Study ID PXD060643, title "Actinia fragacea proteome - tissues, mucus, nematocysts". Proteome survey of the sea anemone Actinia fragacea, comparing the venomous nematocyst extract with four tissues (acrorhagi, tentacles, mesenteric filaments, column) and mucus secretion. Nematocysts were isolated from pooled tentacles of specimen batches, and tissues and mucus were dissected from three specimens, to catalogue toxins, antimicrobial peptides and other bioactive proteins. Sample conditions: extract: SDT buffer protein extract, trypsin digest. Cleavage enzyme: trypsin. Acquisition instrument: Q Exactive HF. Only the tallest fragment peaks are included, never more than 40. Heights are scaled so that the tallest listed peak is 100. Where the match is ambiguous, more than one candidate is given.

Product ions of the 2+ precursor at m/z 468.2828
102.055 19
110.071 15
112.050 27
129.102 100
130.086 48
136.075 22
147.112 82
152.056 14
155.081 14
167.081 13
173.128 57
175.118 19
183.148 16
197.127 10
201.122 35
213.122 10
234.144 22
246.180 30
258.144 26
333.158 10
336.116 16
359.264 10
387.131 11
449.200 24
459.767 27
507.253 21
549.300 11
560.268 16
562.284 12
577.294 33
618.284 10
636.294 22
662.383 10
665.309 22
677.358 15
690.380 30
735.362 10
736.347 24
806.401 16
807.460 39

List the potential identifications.
* KGDYIIVK [high, 99%]

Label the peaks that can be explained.
* 147.112 = y1 +K
* 246.180 = y2 +V
* 359.264 = y3 +I
* 807.460 = y7
* 577.294 = b5
* 690.380 = b6 +I
* 129.102 = y1-H2O
* 130.086 = y1-NH3
* 560.268 = b5-NH3
* 549.300 = a5
* 662.383 = a6
* 459.767 = precursor-NH3++
* 336.116 = int. GDY
* 449.200 = int. GDYI
* 136.075 = imm(Y)